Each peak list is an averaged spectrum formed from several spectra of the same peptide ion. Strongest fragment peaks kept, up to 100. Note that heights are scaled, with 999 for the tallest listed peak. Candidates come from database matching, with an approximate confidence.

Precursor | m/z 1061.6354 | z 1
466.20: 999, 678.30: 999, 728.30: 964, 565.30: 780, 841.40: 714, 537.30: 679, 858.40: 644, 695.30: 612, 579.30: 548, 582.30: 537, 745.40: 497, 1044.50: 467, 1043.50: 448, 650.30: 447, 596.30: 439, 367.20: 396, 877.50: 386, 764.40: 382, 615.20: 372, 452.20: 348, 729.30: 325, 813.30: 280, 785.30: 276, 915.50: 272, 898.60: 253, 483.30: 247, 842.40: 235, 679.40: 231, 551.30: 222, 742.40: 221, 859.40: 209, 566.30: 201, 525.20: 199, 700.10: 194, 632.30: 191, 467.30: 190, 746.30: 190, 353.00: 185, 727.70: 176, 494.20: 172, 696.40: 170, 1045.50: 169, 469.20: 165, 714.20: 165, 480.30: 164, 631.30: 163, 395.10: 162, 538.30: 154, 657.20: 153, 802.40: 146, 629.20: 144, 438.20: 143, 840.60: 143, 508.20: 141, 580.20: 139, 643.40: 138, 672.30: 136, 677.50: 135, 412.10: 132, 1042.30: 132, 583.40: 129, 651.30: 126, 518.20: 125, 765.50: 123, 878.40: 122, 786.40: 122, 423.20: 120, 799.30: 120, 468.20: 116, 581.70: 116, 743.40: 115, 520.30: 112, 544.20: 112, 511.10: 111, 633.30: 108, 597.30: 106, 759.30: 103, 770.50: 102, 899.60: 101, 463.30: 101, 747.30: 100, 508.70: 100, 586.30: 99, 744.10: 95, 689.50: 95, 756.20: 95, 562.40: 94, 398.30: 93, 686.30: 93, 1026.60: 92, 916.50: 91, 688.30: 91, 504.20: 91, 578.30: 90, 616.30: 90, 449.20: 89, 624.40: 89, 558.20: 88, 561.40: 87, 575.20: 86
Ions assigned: 367.20 y3+, 466.20 y4+, 537.30 y5+, 650.30 y6+, 764.40 y7+, 877.50 y8+, 525.20 b5+, 596.30 b6+, 695.30 b7+, 858.40 b8+, 915.50 b9+, 578.30 b6-H2O+, 1043.50 prec-H2O+, 467.30 y4+ 13C, 538.30 y5+ 13C, 597.30 b6+ 13C, 651.30 y6+ 13C, 696.40 b7+ 13C, 765.50 y7+ 13C, 859.40 b8+ 13C, 878.40 y8+ 13C, 916.50 b9+ 13C
Suggested sequence: AIINLAVYGK
P(correct): 0.99
Lower-ranked matches: none in contention
Elemental formula: C50H84N12O13 | Monoisotopic mass: 1060.6281 Da | Explained intensity: 31% | Protein match: Carboxypeptidase Q (Cpq, Q6IRK9) | Organism: Rattus norvegicus | Stretches of unproven order: A1-I2

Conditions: Source species: Rattus norvegicus. Peptide fragmentation: CID. The fragment scans are low resolution (about ±0.5 m/z).